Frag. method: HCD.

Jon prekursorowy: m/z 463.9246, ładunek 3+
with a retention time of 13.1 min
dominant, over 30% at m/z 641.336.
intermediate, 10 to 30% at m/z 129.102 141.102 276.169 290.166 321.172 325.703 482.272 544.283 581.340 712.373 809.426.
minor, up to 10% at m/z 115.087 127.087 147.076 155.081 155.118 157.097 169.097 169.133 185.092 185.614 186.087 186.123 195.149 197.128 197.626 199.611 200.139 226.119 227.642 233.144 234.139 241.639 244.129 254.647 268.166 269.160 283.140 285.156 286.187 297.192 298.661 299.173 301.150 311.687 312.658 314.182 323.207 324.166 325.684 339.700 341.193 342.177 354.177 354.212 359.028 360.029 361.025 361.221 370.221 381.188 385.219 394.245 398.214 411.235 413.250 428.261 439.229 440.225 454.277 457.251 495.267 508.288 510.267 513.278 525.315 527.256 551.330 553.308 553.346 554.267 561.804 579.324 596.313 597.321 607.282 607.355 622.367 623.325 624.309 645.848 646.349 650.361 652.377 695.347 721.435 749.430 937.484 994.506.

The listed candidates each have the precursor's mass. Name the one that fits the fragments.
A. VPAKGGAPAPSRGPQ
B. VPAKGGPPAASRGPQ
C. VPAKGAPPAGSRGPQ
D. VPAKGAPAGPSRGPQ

Selected: A, VPAKGGAPAPSRGPQ.

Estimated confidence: 0.99
Matched peaks:
y6 641.336
y6++ 321.172
y5 544.283
int PAKGGA 482.272
b7 581.340
y8 809.426
int PA-CO 141.102
y7 712.373
int PA 169.097
y6-NH3 624.309
int PAK 297.192
b8++ 339.700
y11 994.506
int PSR 341.193
a2 169.133
y2 244.129
b2 197.128
y6-H2O 623.325
int AKGG 314.182
b9 749.430
y4 457.251
y6-NH3++ 312.658
int PAKGG 411.235
y3 301.150
y5-NH3 527.256
a7 553.346
y12++ 561.804
int AK 200.139
int PSRG 398.214
y3-H2O 283.140
y4-NH3 440.225
int PSRGP 495.267
int KG 186.123
y14++ M+1 646.349
y14++ 645.848
y1 147.076
int GP 155.081
a9 721.435
y10 937.484
int PAKG 354.212
int GGA 186.087
int PS-CO 157.097
y13++ 597.321
int PS 185.092
y2-H2O 226.119
b3 268.166
int GP-CO 127.087
y7-NH3 695.347